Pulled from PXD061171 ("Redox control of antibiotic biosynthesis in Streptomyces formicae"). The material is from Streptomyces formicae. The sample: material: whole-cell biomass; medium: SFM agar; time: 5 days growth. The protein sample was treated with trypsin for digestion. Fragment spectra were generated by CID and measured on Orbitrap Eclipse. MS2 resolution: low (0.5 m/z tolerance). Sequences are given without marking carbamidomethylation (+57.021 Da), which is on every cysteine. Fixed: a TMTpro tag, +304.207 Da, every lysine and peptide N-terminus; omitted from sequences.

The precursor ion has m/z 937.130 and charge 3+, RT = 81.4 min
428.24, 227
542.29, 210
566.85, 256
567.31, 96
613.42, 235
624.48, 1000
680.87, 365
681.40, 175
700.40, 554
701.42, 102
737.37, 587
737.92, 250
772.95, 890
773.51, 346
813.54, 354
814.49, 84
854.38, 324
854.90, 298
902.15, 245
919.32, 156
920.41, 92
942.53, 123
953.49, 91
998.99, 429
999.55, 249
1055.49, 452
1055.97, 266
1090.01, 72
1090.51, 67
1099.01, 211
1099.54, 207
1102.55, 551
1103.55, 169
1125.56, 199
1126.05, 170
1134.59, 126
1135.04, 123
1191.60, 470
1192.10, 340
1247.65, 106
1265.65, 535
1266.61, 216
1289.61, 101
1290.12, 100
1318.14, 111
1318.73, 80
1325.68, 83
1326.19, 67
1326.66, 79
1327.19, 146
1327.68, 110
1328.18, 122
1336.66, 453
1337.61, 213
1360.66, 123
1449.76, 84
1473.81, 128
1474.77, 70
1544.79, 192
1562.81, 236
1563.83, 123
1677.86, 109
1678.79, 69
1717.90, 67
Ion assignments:
b(2) or b(7)^2	624.48
b(10)^2	772.95
b(9)^2	737.37
y(7)	700.40
y(10)	1102.55
y(11)	1265.65
b(17)^2	1191.60
y(12)	1336.66
b(14)^2	1055.49
b(13)^2	998.99
b(8)^2	680.87
y(8)	813.54
b(11)^2	854.90
b(6)^2	566.85
y(14)	1562.81
y(6)	613.42
y(4)	428.24
y(11) 13C	1266.61
y(12) 13C	1337.61
b(15)^2	1099.01
y(5)	542.29
b(16)-H2O^2	1125.56
b(10)	1544.79
y(10) 13C	1103.55
b(9)	1473.81
b(16)^2	1134.59
y(9)	942.53
b(8)	1360.66
y(14) 13C	1563.83
b(20)^2	1318.14
y(15)	1677.86
b(7)	1247.65
y(7) 13C	701.42
b(19)^2	1289.61
y(8) 13C	814.49
y(13)	1449.76
b(15)-H2O^2	1090.01
b(9) 13C	1474.77
y(15) 13C	1678.79
Peptide call: RYETYDDLLAYCELSANPVGR
Probability: 0.99
Other possibilities: none
Modifications: only the fixed ones | Molecular formula: C117[13C]7H190N30[15N]2O40S | Monoisotopic mass: 2808.3713 Da | Intensity explained: 73% | Bond coverage: 14 of 20 | Residues whose order the peaks leave open: R1-D6, P18-V19